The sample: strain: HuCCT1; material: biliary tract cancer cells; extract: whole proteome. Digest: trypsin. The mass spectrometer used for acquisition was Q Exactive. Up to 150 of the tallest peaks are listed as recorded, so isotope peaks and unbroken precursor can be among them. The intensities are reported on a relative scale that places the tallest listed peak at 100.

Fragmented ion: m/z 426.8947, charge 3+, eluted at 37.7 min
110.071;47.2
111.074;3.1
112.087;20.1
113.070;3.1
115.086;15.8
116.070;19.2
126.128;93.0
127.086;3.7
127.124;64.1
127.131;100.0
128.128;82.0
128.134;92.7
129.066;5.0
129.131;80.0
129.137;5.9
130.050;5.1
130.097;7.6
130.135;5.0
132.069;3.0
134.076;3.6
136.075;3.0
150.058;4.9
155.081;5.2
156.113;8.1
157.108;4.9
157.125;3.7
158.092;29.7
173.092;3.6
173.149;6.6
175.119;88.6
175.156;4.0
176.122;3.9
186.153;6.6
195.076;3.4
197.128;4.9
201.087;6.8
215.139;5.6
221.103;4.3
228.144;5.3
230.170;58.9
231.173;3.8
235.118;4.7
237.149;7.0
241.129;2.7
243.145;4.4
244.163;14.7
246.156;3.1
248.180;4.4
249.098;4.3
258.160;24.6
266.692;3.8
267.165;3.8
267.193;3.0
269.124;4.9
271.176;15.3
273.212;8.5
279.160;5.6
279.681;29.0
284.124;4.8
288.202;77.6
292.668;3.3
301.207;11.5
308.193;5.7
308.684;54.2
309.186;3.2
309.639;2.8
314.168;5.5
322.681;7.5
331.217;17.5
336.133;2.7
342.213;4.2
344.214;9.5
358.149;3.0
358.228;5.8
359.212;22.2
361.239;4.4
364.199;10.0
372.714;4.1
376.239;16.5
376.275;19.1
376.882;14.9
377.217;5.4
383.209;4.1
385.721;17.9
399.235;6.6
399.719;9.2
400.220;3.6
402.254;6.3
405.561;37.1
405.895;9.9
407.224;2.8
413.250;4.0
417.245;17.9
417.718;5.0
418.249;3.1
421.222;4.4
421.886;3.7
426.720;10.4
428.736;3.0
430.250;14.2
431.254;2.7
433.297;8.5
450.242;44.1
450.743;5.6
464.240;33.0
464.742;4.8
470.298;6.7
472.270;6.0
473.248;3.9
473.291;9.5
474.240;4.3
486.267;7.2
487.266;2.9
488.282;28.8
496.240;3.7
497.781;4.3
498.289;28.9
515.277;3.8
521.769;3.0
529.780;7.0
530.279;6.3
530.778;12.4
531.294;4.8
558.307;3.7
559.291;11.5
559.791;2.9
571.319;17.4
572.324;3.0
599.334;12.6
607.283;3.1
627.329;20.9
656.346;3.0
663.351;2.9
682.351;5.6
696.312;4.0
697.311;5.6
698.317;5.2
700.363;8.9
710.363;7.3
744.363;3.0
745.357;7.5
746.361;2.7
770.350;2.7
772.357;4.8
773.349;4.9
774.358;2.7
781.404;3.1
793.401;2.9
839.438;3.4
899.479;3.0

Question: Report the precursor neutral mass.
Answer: 1277.662 Da [(m/z − 1.00728) × 3].

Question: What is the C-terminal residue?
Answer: Arginine, symbol R.

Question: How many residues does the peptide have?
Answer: It has 8 residues.

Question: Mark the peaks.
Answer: 175.119 = y1; 288.202 = y2; 417.245 = y3; 488.282 = y4; 359.212 = b1; 258.160 = b2 2+; 322.681 = b3 2+; 496.240 = b6 2+; 157.108 = y1-H2O; 158.092 = y1-NH3; 271.176 = y2-NH3; 399.235 = y3-H2O; 571.319 = y5-CH4SO; 700.363 = y6-CH4SO; 498.289 = b2-NH3; 627.329 = b3-NH3; 314.168 = b3-NH3 2+; 331.217 = a1; 405.561 = prec-CH4SO 3+; 421.222 = prec-NH3 3+; 112.087 = Imm-R-NH3; 230.170 = intact tag; 126.128 = tag reporter; 127.124 = tag reporter; 127.131 = tag reporter; 128.128 = tag reporter; 128.134 = tag reporter; 129.131 = tag reporter; 129.137 = tag reporter; 130.135 = tag reporter; 176.122 = y1 isotope; 231.173 = intact tag isotope; 405.895 = prec-CH4SO 3+ isotope; 418.249 = y3 isotope; 572.324 = y5-CH4SO isotope

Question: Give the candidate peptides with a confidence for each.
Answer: (+229.16)-EREM(+15.99)AEIR
Estimated confidence: 99%
Not ruled out: -

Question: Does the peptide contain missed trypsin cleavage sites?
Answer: Number missed: 1, directly after R2.

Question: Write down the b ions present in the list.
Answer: b1, b2, b3 and b6.

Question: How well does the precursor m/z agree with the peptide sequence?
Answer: The calculated value is m/z 426.8940, and the resulting error is +1.7 ppm.